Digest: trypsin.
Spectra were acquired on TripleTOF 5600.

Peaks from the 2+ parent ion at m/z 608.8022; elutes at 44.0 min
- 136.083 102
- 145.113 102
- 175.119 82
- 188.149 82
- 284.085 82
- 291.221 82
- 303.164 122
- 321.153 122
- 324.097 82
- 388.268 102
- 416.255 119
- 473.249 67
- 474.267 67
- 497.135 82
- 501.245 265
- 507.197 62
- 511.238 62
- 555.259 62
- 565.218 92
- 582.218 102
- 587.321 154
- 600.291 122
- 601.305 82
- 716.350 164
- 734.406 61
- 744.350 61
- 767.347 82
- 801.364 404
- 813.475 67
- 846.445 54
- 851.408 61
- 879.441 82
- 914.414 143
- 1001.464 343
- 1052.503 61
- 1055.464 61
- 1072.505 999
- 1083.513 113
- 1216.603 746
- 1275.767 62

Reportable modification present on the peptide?
Yes, the peptide is modified: an iTRAQ 4-plex tag on the N-terminus.

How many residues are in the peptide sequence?
9 residues.

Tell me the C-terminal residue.
Arginine (R)

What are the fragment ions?
mz,ion
175.12,y1+
501.25,y3+
801.36,y6+
1001.46,y8+
416.26,b3+
587.32,b5+
879.44,b7+
321.15,y2-NH3+
188.15,a1+
388.27,a3+
600.29,precursor-NH3++
1216.60,precursor+

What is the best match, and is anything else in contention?
[iTRAQ4plex]-ASIGNEYYR
Match confidence: 99%

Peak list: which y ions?
y1, y3, y6 and y8.